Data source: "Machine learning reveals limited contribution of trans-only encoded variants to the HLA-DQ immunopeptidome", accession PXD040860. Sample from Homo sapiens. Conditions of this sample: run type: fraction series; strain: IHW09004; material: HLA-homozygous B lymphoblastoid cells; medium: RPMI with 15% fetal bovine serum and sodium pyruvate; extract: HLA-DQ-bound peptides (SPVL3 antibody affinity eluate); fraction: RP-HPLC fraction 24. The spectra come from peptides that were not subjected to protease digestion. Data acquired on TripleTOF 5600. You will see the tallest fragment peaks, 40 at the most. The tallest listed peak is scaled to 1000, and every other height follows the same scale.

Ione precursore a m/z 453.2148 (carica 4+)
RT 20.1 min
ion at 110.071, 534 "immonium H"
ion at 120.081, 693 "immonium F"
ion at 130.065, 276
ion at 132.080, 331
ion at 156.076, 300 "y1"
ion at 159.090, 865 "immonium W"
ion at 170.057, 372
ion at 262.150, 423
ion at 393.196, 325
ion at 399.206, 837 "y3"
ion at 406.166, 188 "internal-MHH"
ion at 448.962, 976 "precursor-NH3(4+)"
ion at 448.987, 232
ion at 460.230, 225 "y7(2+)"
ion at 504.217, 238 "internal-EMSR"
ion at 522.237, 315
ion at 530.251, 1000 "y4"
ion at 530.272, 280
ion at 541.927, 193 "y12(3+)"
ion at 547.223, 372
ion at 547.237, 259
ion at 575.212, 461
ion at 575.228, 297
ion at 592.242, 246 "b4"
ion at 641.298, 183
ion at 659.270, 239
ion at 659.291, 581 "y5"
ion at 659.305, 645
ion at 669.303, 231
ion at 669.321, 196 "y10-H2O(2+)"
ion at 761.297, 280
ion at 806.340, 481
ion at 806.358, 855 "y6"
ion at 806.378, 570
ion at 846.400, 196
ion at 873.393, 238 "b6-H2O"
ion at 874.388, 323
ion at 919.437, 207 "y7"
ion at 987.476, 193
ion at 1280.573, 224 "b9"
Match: WMHHWLLFEMSRH
Estimated confidence: confident
Modified residues: none; Monoisotopic mass: 1808.8392 Da; Measured neutral mass: 1808.830 Da